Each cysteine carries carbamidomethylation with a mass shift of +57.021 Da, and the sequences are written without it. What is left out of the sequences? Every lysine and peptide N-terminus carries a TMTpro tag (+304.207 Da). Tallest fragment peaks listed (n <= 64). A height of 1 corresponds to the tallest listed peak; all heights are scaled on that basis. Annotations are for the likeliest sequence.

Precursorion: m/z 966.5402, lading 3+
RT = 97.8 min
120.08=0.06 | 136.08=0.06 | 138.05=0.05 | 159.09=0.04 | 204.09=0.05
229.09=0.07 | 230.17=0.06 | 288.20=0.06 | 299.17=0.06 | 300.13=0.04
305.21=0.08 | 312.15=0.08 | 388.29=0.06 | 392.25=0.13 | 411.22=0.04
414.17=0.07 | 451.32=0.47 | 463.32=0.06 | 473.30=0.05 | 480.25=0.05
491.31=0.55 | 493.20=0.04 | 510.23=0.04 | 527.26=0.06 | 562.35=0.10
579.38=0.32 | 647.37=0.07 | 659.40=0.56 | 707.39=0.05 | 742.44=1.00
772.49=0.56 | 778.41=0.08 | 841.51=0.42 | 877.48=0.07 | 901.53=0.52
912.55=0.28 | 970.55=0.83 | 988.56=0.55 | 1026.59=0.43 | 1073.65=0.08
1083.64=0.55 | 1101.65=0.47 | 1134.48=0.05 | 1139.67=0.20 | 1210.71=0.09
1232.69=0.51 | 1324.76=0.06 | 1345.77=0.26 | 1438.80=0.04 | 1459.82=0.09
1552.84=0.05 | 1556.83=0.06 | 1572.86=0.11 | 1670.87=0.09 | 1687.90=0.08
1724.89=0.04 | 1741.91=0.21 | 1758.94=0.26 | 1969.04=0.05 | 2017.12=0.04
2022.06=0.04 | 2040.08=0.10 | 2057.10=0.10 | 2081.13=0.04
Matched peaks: {"y1 +K": 451.32, "y2 +Q": 579.38, "y3 +Y": 742.44, "y4 +V": 841.51, "y5 +A": 912.55, "y6 +N": 1026.59, "y7 +L": 1139.67, "y8 +A": 1210.71, "y9 +N": 1324.76, "y10 +N": 1438.80, "y11 +N": 1552.84, "b1 +S": 392.25, "b2 +V": 491.31, "b4 +PA": 659.40, "b5 +L": 772.49, "b6 +E": 901.53, "b7 +S": 988.56, "b8 +L": 1101.65, "b9 +M": 1232.69, "b10 +L": 1345.77, "b11 +N": 1459.82, "b13 +NN": 1687.90, "b14 +A": 1758.94, "b17 +LNA": 2057.10, "y2-17": 562.35, "b2-18": 473.30, "b7-18": 970.55, "b8-18": 1083.64, "b12-17": 1556.83, "b13-17": 1670.87, "b14-17": 1741.91, "b16-17": 1969.04, "b17-17": 2040.08, "a2": 463.32, "a8": 1073.65, "int(NN)": 229.09, "int(NAL)": 299.17, "int(NNA)": 300.13, "int(PALE)": 411.22, "int(NNNA)": 414.17, "imm. Y": 136.08, "tag ion": 305.21}
First choice: SVPALESLMLNNNALNAVYQK
ID confidence: near certain
Theoretical neutral mass: 2896.5978 Da
Precursor mass error: +0.3 ppm
Intensity explained: 89%
Cleavages seen: 19 of 20
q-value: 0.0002
Source protein: Leucine-rich repeat neuronal protein 1 (Lrrn1, Q32Q07)
Protein positions: 335-355
Residues whose order the peaks leave open: P3-A4

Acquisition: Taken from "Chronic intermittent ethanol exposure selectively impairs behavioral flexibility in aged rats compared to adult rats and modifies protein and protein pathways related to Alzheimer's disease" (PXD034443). Sampled organism(s): Rattus norvegicus. The sample: material: hippocampus; time: young adult (8 weeks old at start); tmt mix: ethanol gavage and water gavage rats; fraction: 17. Digestion enzyme: trypsin. Instrument | Q Exactive HF.